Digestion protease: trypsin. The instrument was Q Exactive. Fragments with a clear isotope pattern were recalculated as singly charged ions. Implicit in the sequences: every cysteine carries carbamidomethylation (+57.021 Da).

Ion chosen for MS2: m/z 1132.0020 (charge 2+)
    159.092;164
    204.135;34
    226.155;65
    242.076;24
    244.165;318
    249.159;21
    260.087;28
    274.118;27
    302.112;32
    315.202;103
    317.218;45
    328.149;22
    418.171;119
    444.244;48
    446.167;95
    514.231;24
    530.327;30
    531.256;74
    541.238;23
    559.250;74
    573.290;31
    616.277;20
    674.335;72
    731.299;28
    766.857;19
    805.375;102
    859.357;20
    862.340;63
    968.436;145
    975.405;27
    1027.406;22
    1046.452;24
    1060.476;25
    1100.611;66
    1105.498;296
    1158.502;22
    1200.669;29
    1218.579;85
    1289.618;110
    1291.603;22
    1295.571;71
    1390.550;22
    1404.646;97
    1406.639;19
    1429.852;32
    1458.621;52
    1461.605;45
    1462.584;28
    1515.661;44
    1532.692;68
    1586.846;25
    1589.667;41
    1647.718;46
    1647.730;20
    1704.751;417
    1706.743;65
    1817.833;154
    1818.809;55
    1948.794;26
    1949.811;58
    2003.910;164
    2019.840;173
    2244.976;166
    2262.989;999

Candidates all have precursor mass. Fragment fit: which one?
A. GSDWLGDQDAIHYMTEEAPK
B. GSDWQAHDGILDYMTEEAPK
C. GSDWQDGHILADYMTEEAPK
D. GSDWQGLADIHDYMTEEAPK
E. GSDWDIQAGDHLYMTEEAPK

Best fit: A

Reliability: firm
Fragment annotation: {"2262.989": "precursor", "1704.751": "y15", "244.165": "y2", "1105.498": "y9", "2019.840": "b18", "2003.910": "y17", "159.092": "W immonium", "1817.833": "y16", "968.436": "y8", "418.171": "a4", "1289.618": "y11", "315.202": "y3", "805.375": "y7", "1404.646": "y12", "446.167": "b4", "1218.579": "y10", "531.256": "a5", "559.250": "b5", "674.335": "y6", "1295.571": "b12", "1532.692": "y13", "226.155": "y2-H2O", "1949.811": "b17+i", "1458.621": "b13", "444.244": "y4", "1589.667": "b14", "302.112": "internal DW", "573.290": "y5", "260.087": "b3", "731.299": "b7", "274.118": "internal DW-CO", "1948.794": "b17", "242.076": "b3-H2O", "541.238": "b5-H2O", "1158.502": "b11", "1027.406": "b10-H2O", "1647.730": "y14", "616.277": "b6", "859.357": "b8", "766.857": "y13(2+)"}